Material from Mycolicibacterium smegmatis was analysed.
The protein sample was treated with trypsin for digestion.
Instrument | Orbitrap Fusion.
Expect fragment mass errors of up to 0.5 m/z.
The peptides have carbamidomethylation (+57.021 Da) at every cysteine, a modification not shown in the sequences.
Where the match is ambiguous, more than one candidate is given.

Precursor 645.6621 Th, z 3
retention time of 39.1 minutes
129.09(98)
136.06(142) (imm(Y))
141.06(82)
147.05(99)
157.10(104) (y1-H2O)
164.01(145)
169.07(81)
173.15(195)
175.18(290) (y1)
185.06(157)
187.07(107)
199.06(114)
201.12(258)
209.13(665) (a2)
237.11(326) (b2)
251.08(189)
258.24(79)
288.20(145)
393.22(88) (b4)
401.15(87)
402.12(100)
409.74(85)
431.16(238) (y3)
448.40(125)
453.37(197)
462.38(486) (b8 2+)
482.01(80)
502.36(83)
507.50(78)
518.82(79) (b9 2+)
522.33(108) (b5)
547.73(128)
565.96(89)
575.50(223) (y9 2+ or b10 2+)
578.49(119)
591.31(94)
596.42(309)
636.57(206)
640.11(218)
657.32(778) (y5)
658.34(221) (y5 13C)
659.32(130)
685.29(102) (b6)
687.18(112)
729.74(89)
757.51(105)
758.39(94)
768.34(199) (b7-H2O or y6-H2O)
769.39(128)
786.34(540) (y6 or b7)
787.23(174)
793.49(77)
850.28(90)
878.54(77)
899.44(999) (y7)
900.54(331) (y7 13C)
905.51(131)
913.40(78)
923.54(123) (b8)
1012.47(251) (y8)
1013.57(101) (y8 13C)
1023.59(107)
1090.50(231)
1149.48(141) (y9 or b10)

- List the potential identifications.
  HVGVEYTHILEPEQQR (99%)

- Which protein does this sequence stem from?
  Multifunctional 2-oxoglutarate metabolism enzyme (kgd, A0R2B1), residues 446 to 461.

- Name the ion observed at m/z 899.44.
  The ion y7 accounts for m/z 899.44: the last 7 residues (LEPEQQR), charge 1+.

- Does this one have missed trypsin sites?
  No missed cleavages.

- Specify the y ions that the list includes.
  y1, y3, y5, y7 and y8.